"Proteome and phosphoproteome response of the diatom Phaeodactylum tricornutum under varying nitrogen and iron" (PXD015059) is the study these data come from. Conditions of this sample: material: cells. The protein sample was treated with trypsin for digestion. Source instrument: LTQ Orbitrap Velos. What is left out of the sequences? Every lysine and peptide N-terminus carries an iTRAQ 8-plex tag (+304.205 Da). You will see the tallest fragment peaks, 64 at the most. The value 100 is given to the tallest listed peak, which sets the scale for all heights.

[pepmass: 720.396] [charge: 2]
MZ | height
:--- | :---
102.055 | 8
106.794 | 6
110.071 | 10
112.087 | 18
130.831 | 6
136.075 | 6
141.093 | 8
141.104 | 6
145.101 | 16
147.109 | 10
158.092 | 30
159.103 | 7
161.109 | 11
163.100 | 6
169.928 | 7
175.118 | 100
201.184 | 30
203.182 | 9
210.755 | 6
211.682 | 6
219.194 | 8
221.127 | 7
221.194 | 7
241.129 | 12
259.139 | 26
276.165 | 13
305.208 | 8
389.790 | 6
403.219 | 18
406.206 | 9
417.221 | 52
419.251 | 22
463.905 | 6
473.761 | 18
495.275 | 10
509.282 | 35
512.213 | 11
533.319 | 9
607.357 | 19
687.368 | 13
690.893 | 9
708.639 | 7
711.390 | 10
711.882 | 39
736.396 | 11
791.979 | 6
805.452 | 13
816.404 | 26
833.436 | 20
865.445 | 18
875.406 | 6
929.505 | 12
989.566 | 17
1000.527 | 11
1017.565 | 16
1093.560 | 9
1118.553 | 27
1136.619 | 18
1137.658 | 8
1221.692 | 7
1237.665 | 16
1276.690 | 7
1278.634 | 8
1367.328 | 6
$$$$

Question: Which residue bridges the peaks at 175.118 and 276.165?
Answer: Spacing 101.047 -> threonine (T), residue mass 101.048.

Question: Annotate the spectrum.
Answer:
ion	m/z
y(1) +R	175.118
y(2) +T	276.165
y(5) +IAF	607.357
y(6) +E	736.396
y(7) +E	865.445
b(1) +N	419.251
b(4) +REE	833.436
b(4)++	417.221
b(5)++ +I	473.761
b(6) +A	1017.565
b(6)++	509.282
y(1)-NH3	158.092
y(2)-NH3	259.139
y(3)-NH3	406.206
b(3)-NH3	687.368
b(4)-NH3	816.404
b(5)-NH3	929.505
b(6)-NH3	1000.527
a(6)	989.566
precursor-H2O++	711.390
precursor-NH3++	711.882
imm(E)	102.055
imm(R-NH3)	112.087

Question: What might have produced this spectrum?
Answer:
1) NREEIAFTR	99%

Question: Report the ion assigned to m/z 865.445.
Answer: At m/z 865.445 the ion is y(7), which denotes the last 7 residues (EEIAFTR), charge 1+.

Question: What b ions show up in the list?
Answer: b1, b4, b5 and b6.

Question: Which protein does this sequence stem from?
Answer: Dehydrogenase E1 component domain-containing protein (PTTT1_LOCUS30475, A0A8J9T6E4), residues 87 to 95.